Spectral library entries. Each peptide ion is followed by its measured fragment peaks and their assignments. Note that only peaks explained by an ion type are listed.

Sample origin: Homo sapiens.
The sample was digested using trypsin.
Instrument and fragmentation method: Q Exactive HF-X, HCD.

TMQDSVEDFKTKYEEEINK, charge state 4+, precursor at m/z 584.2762
<pre>
205.101,100 (a2)
233.095,22 (b2)
261.156,25 (y2)
476.919,8 (y11^3)
577.292,9 (y9^2)
632.331,11 (y5)
658.653,9 (y16^3)
714.873,16 (y11^2)
761.366,8 (y6)
772.384,15 (y12^2)
772.885,15 (y12^2 M+1)
827.903,9 (y13-H2O^2)
828.412,13 (y13-H2O^2 M+1)
836.905,33 (y13^2)
886.439,8 (y14^2)
924.428,15 (y7)
929.965,9 (y15^2)
987.472,13 (y16^2)
</pre>
How sure: 99%

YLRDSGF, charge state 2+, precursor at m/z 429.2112
<pre>
60.045,14 (imm. S)
86.097,77 (imm. L/I)
120.081,100 (imm. F)
136.075,100 (imm. Y)
166.086,52 (y1)
223.107,10 (y2)
249.159,20 (a2)
581.266,24 (y5)
664.341,10 (a6)
692.334,19 (b6)
694.348,20 (y6)
</pre>
How sure: 99%

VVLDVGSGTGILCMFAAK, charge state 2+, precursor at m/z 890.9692
<pre>
129.102,39 (y1-H2O)
147.113,16 (y1)
171.149,64 (a2)
199.144,100 (b2)
201.122,10 (y2-NH3)
218.149,11 (y2)
289.186,13 (y3)
328.189,32 (int(VLD))
385.206,25 (int(LDVG))
399.258,11 (a4)
427.255,62 (b4)
436.257,14 (y4)
670.304,16 (y6)
783.389,20 (y7)
953.495,19 (y9)
1111.559,23 (y11)
1198.583,18 (y12)
1255.614,54 (y13)
</pre>
How sure: 98%